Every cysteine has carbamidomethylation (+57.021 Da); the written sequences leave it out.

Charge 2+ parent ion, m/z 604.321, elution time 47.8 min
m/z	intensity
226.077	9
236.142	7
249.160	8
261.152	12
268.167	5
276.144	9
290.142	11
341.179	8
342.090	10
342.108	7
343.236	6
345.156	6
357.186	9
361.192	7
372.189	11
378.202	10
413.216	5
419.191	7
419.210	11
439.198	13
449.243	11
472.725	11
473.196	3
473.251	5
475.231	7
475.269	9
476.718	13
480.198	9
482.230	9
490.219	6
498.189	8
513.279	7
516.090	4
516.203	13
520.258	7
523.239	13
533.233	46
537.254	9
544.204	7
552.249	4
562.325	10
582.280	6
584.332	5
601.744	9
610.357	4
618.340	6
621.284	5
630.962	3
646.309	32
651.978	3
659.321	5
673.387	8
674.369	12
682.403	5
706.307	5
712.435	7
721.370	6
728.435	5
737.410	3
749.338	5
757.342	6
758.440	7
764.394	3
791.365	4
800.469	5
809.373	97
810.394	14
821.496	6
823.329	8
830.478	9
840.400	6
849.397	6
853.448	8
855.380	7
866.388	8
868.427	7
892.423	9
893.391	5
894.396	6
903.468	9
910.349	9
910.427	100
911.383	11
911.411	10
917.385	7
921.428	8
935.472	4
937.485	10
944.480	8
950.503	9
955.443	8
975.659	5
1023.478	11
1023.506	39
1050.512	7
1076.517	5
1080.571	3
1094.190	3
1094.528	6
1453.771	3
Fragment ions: {"y2": 290.142, "y3": 419.191, "y4": 533.233, "y5": 646.309, "y6": 809.373, "y7": 910.427, "y8": 1023.506, "y9": 1094.528, "b5": 562.325, "y4-NH3": 516.203, "y6-H2O": 791.365, "y7-H2O": 892.423, "y7-NH3": 893.391, "y9-H2O": 1076.517, "internal-LTY": 378.202}
Interpretation: LALTYINEDR - confident
Calculated monoisotopic mass: 1206.6245 Da | Intensity explained: 39% | Cleavages seen: 8 of 9 | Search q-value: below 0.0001

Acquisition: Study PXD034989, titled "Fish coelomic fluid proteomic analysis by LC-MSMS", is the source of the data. The digesting enzyme was trypsin. Source instrument: timsTOF Pro.